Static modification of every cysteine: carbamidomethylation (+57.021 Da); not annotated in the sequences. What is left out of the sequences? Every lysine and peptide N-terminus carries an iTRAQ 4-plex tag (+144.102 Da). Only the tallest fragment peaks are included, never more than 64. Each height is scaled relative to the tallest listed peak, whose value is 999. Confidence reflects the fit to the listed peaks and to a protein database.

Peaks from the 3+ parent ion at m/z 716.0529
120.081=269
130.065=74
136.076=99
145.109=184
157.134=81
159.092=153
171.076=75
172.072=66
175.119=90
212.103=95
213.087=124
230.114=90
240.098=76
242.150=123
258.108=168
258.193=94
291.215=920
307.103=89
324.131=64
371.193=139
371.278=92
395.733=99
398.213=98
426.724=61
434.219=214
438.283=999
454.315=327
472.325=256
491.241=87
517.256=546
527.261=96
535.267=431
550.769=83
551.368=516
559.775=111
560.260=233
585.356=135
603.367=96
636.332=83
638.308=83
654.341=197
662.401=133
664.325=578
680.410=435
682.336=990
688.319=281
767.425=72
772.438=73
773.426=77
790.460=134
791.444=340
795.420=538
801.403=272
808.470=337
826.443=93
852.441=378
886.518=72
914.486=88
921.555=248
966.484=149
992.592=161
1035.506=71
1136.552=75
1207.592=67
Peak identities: 291.215 [y1] | 438.283 [y2] | 551.368 [y3] | 680.410 [y4] | 808.470 [y5] | 921.555 [y6] | 992.592 [y7] | 434.219 [b3] | 535.267 [b4] | 682.336 [b5] | 795.420 [b6] | 852.441 [b7] | 966.484 [b8] | 662.401 [y4-H2O] | 790.460 [y5-H2O] | 791.444 [y5-NH3] | 395.733 [y5-H2O^2] | 517.256 [b4-H2O] | 664.325 [b5-H2O] | 1035.506 [b9-H2O] | 1136.552 [b10-H2O] | 1207.592 [b11-H2O] | 654.341 [a5] | 767.425 [a6] | 172.072 [internal GN] | 230.114 [internal QE-CO] | 240.098 [internal QE-H2O] | 242.150 [internal IQ] | 258.108 [internal QE] | 371.193 [internal IQE] | 120.081 [immonium F] | 145.109 [whole tag]
Matches:
1. MASTFIGNSTAIQELFK (prob. 0.50)
2. MSATFIGNSTAIQELFK (prob. 0.35)
More than one sequence is compatible with the scan.

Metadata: The sample was taken from Mus musculus. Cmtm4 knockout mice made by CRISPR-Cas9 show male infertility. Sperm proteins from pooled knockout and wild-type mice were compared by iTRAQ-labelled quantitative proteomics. Sample details: material: sperm; itraq mix: Cmtm4 knockout and wild type. The digest was prepared with trypsin. Spectrometer: Q Exactive.